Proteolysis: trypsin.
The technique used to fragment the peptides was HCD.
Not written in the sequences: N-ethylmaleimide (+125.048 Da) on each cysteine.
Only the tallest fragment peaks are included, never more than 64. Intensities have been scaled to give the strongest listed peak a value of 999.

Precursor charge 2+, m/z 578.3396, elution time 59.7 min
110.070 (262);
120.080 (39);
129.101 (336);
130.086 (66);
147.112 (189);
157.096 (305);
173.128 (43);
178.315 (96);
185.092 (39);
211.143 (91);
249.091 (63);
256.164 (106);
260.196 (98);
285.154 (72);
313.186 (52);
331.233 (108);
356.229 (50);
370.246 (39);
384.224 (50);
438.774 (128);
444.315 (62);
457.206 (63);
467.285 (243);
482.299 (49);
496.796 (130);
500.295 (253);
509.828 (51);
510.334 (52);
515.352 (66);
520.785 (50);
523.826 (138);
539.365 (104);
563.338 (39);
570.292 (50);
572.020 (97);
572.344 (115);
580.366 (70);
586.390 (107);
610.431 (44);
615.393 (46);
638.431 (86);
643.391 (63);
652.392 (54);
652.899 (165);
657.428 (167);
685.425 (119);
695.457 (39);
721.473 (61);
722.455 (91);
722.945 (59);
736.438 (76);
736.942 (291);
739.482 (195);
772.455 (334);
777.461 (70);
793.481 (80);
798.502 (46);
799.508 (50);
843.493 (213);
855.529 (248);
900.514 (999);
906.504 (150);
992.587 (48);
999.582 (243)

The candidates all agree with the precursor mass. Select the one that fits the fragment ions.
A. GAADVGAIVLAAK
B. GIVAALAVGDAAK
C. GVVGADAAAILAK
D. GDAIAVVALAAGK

The answer is C, GVVGADAAAILAK.

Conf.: 98%
Ions assigned: 129.101 a2 | 130.086 y1-17 | 147.112 y1 | 157.096 b2 | 256.164 b3 | 313.186 b4 | 331.233 y3 | 356.229 a5 | 384.224 b5 | 444.315 y4 | 500.295 y11^2+ | 515.352 y5 | 570.292 b7 | 586.390 y6 | 657.428 y7 | 772.455 y8 | 843.493 y9 | 900.514 y10 | 999.582 y11